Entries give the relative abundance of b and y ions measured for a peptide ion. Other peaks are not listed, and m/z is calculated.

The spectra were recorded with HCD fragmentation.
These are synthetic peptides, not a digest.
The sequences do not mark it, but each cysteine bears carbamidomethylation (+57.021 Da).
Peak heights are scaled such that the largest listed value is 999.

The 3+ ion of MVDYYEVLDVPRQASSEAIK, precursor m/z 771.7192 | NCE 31
147.113[312] [y1] 231.116[672] [b2] 260.197[196] [y2]
274.158[14] [y5^2] 331.234[148] [y3] 346.143[871] [b3]
460.277[28] [y4] 509.206[90] [b4] 543.799[158] [y10^2]
547.309[30] [y5] 593.333[427] [y11^2] 634.341[39] [y6]
650.846[199] [y12^2] 672.270[25] [b5] 705.378[18] [y7]
707.388[333] [y13^2] 756.923[366] [y14^2] 801.312[23] [b6]
821.444[668] [y15^2] 833.436[15] [y8] 902.976[743] [y16^2]
984.507[329] [y17^2] 989.537[12] [y9] 1042.021[999] [y18^2]
1086.590[159] [y10] 1091.555[135] [y19^2] 1185.659[107] [y11]
1300.686[72] [y12] 1413.770[66] [y13] 1512.838[27] [y14]
1641.881[11] [y15]

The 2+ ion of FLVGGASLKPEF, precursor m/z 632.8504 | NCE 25
166.086[75] [y1] 261.160[416] [b2] 360.228[76] [b3]
392.182[107] [y3] 396.219[5] [y7^2] 417.250[24] [b4]
474.271[7] [b5] 502.774[109] [y10^2] 520.277[57] [y4]
545.308[24] [b6] 559.316[42] [y11^2] 632.340[999] [b7]
633.361[451] [y5] 720.393[92] [y6] 745.424[24] [b8]
791.430[36] [y7] 848.451[102] [y8] 873.519[34] [b9]
905.473[425] [y9] 1004.541[354] [y10] 1099.615[21] [b11]
1117.625[16] [y11]

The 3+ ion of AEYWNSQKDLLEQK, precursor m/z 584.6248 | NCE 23
147.113[18] [y1] 201.087[422] [b2] 259.153[4] [y4^2]
275.171[30] [y2] 315.695[1] [y5^2] 364.150[48] [b3]
373.208[2] [y6^2] 404.214[21] [y3] 437.256[17] [y7^2]
501.285[6] [y8^2] 504.233[2] [b8^2] 517.298[38] [y4]
544.801[34] [y9^2] 550.230[9] [b4] 561.746[14] [b9^2]
601.822[132] [y10^2] 618.288[7] [b10^2] 630.382[17] [y5]
664.273[3] [b5] 674.830[3] [b11^2] 694.862[271] [y11^2]
739.352[2] [b12^2] 745.409[19] [y6] 776.394[999] [y12^2]
840.915[78] [y13^2] 873.504[4] [y7] 879.363[2] [b7]
1001.563[2] [y8] 1088.595[3] [y9] 1122.485[3] [b9]
1202.638[4] [y10] 1235.569[3] [b10]

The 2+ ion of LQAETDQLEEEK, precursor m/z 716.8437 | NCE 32
147.113[67] [y1] 242.150[832] [b2] 276.155[92] [y2]
313.187[192] [b3] 388.195[14] [y6^2] 405.198[135] [y3]
442.230[29] [b4] 534.241[229] [y4] 647.325[151] [y5]
658.304[67] [b6] 775.383[146] [y6] 786.363[11] [b7]
890.410[164] [y7] 991.458[322] [y8] 1120.500[237] [y9]
1191.538[999] [y10] 1319.596[19] [y11]

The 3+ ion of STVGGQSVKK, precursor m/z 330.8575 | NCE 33
147.113[587] [y1] 189.087[331] [b2] 275.208[627] [y2]
323.698[114] [y6^2] 352.208[210] [y7^2] 374.276[136] [y3]
461.308[425] [y4] 589.367[60] [y5] 646.388[154] [y6]
703.410[999] [y7]

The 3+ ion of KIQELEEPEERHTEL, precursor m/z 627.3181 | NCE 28
132.102[88] [y1] 242.186[130] [b2] 261.145[47] [y2]
328.180[65] [y5^2] 362.192[91] [y3] 370.245[78] [b3]
392.701[115] [y6^2] 435.732[14] [b7^2] 499.287[131] [b4]
505.749[999] [y8^2] 570.270[133] [y9^2] 612.372[141] [b5]
634.791[77] [y10^2] 655.352[82] [y5] 691.333[170] [y11^2]
691.352[170] [b11^2] 741.414[298] [b6] 755.855[126] [y12^2]
759.881[269] [b12^2] 784.395[104] [y6] 810.405[137] [b13^2]
819.884[412] [y13^2] 870.457[321] [b7] 874.926[133] [b14^2]
876.426[274] [y14^2] 913.437[79] [y7] 1010.490[337] [y8]
1096.552[26] [b9] 1139.533[39] [y9] 1268.575[22] [y10]

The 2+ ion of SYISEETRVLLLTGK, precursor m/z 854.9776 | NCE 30
147.113[448] [y1] 204.134[732] [y2] 251.103[691] [b2]
305.182[999] [y3] 364.187[145] [b3] 418.266[624] [y4]
483.730[139] [b8^2] 531.350[309] [y5] 533.264[145] [b9^2]
673.388[56] [y12^2] 729.930[357] [y13^2] 753.414[52] [b13^2]
899.604[44] [y8] 966.453[143] [b8] 1000.651[151] [y9]
1065.521[205] [b9] 1178.605[375] [b10] 1291.689[566] [b11]
1345.769[431] [y12] 1404.773[508] [b12] 1458.853[63] [y13]
1505.821[264] [b13] 1562.842[147] [b14]

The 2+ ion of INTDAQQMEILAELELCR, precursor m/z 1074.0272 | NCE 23
175.119[163] [y1] 228.134[89] [b2] 329.182[84] [b3]
335.150[290] [y2] 444.209[128] [b4] 448.234[382] [y3]
515.246[184] [b5] 577.276[505] [y4] 643.305[263] [b6]
690.360[479] [y5] 771.363[307] [b7] 816.908[33] [y13^2]
819.403[595] [y6] 852.426[26] [y14^2] 890.440[999] [y7]
902.404[217] [b8] 960.464[311] [y16^2] 1003.524[872] [y8]
1017.485[74] [y17^2] 1031.446[291] [b9] 1116.608[417] [y9]
1144.530[438] [b10] 1245.651[443] [y10] 1257.614[323] [b11]
1328.651[204] [b12] 1376.691[377] [y11] 1457.694[144] [b13]
1504.750[261] [y12] 1570.778[83] [b14] 1632.808[95] [y13]
1699.821[31] [b15] 1703.845[38] [y14] 1812.905[14] [b16]